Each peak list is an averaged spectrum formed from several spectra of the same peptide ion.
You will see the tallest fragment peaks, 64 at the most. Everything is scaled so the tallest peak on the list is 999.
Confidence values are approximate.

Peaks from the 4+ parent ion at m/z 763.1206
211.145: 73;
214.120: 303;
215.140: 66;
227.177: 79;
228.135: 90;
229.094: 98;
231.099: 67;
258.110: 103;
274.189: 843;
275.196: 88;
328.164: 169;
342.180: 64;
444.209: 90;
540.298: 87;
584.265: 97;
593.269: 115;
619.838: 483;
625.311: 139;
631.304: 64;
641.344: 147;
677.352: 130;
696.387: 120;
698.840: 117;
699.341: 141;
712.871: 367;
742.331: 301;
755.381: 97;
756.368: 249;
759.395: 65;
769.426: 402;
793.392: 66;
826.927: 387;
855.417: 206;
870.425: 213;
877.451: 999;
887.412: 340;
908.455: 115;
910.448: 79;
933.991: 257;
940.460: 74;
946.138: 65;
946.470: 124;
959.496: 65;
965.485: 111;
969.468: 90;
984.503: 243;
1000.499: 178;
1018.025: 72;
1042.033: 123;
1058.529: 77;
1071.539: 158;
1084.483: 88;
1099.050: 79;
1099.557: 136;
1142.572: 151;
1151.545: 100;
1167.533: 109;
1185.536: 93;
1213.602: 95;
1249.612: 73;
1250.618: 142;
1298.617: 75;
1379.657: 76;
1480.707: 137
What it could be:
1. VNN[Deamidated]LSEQYKEMKEELAAALMDTHQQK | 75%
2. VN[Deamidated]NLSEQYKEMKEELAAALMDTHQQK | 10%
Peak assignments, taking the likeliest candidate:
211.145: 73 "?";
214.120: 303 "b(2)";
215.140: 66 "?";
227.177: 79 "?";
228.135: 90 "?";
229.094: 98 "?";
231.099: 67 "?";
258.110: 103 "?";
274.189: 843 "?";
275.196: 88 "?";
328.164: 169 "?";
342.180: 64 "?";
444.209: 90 "y(7) 2+";
540.298: 87 "y(4)";
584.265: 97 "?";
593.269: 115 "?";
619.838: 483 "?";
625.311: 139 "?";
631.304: 64 "?";
641.344: 147 "y(5)";
677.352: 130 "?";
696.387: 120 "?";
698.840: 117 "?";
699.341: 141 "?";
712.871: 367 "?";
742.331: 301 "?";
755.381: 97 "y(19) 3+";
756.368: 249 "y(6)";
759.395: 65 "?";
769.426: 402 "?";
793.392: 66 "?";
826.927: 387 "?";
855.417: 206 "?";
870.425: 213 "?";
877.451: 999 "?";
887.412: 340 "y(7)";
908.455: 115 "?";
910.448: 79 "?";
933.991: 257 "?";
940.460: 74 "?";
946.138: 65 "y(24) 3+";
946.470: 124 "y(24) 3+ isotope";
959.496: 65 "?";
965.485: 111 "?";
969.468: 90 "?";
984.503: 243 "?";
1000.499: 178 "y(8)";
1018.025: 72 "?";
1042.033: 123 "y(18)-H2O 2+";
1058.529: 77 "?";
1071.539: 158 "y(9)";
1084.483: 88 "?";
1099.050: 79 "?";
1099.557: 136 "?";
1142.572: 151 "y(10)";
1151.545: 100 "?";
1167.533: 109 "?";
1185.536: 93 "?";
1213.602: 95 "y(11)";
1249.612: 73 "?";
1250.618: 142 "?";
1298.617: 75 "?";
1379.657: 76 "b(24)-NH3 2+";
1480.707: 137 "?"

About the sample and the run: The sample was taken from Escherichia coli. Fragment ions were generated by HCD.